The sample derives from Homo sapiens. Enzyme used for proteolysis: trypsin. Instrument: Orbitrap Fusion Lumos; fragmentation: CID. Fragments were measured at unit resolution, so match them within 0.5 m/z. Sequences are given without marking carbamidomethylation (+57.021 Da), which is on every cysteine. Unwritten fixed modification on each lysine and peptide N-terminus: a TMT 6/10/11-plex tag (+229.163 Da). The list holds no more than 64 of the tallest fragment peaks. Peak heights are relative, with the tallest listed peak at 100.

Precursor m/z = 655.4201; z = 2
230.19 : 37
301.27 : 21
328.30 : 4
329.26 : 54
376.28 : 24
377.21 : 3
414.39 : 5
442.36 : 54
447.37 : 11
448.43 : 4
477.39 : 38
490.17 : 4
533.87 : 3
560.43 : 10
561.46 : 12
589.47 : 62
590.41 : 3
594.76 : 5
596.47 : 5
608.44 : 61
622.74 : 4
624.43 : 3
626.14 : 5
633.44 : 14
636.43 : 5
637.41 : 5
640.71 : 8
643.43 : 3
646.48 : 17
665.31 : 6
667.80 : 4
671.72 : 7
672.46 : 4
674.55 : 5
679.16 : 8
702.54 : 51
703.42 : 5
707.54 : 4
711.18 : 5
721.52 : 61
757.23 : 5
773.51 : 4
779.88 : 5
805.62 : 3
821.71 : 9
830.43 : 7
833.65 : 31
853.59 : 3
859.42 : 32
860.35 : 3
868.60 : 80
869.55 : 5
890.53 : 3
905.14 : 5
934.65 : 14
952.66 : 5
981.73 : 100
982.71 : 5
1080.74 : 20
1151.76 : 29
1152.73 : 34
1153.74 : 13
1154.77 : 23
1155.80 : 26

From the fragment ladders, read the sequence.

The precursor ion (m/z 655.4201, charge 2+) has a neutral mass of 1308.826 Da.

We read the y series from the C-terminus, starting from water plus a proton (19.018):
y1 376.28: +357.26 = K(+229.16)
y2 477.39: +101.11 = T
y3 608.44: +131.05 = M
y4 721.52: +113.08 = L/I
y5 868.60: +147.08 = F
y6 981.73: +113.13 = L/I
MH+ exceeds the last y ion by 328.10, corresponding to V with the terminal +229.16

b ions, from the N-terminus, starting at a proton (1.007):
b1 329.26: +328.25 = V with the terminal +229.16
b2 442.36: +113.10 = L/I
b3 589.47: +147.11 = F
b4 702.54: +113.07 = L/I
b5 833.65: +131.11 = M
b6 934.65: +101.00 = T
Subtract the last b ion from the whole peptide (MH+, less water): 357.17 = K(+229.16)

The spectrum is assigned to VLFLMTK, calculated mass 1308.825 Da. Note that the steps do not separate L from I.

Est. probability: 99%
Identified fragments:
mz,ion
981.73,y6
868.60,y5
589.47,b3
721.52,y4
608.44,y3
329.26,b1
442.36,b2
702.54,b4
477.39,y2
833.65,b5
376.28,y1
301.27,a1
646.48,prec-H2O++
934.65,b6
561.46,a3
414.39,a2
982.71,y6 iso1
674.55,a4
869.55,y5 iso1
805.62,a5
377.21,y1 iso1